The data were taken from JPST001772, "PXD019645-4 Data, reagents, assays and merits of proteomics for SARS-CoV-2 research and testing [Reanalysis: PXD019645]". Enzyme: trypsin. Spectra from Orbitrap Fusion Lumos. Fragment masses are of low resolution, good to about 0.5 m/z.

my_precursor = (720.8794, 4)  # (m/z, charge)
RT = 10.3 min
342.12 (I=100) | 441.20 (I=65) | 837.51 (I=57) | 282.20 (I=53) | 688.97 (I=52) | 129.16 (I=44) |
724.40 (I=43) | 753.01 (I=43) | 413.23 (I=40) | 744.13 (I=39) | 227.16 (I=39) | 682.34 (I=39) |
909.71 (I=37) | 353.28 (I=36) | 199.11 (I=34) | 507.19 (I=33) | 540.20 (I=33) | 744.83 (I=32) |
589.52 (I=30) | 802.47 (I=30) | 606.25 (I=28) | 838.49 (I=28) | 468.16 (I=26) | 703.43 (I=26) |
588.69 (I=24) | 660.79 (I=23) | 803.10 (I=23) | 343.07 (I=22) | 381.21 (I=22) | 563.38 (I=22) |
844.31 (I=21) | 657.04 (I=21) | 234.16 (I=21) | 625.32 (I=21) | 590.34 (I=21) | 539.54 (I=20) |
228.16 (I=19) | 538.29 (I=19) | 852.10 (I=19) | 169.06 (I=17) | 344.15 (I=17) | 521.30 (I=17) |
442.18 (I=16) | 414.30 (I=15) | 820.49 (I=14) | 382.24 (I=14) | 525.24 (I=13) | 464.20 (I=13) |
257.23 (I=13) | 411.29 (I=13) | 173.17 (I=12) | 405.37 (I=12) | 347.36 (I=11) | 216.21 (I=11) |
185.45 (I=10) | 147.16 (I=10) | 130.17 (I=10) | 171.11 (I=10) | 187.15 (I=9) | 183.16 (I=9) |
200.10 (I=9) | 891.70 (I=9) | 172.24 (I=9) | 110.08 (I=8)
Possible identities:
#1 KKPALVSIPEDVVQAEAGGM[Oxidation]HTVC[Carbamidomethyl]LSK: 99%
Mods: oxidation on M20 and carbamidomethylation on C24
Formula: C124H210N34O40S2
Mass error: -0.0 ppm
Bonds covered: 13 of 26
Fragment annotation:
110.08	immonium H
129.16	b2++ or y1-H2O
147.16	y1
234.16	y2
257.23	b2
347.36	y3
507.19	y4
521.30	b5-NH3
538.29	b5
606.25	y5
682.34	y19+++
688.97	y13++ or b13++
724.40	b7
753.01	y14++ or b14++
802.47	y15++
820.49	b8-NH3
837.51	b8
838.49	b8 iso1
844.31	y7
852.10	y16++
909.71	y17++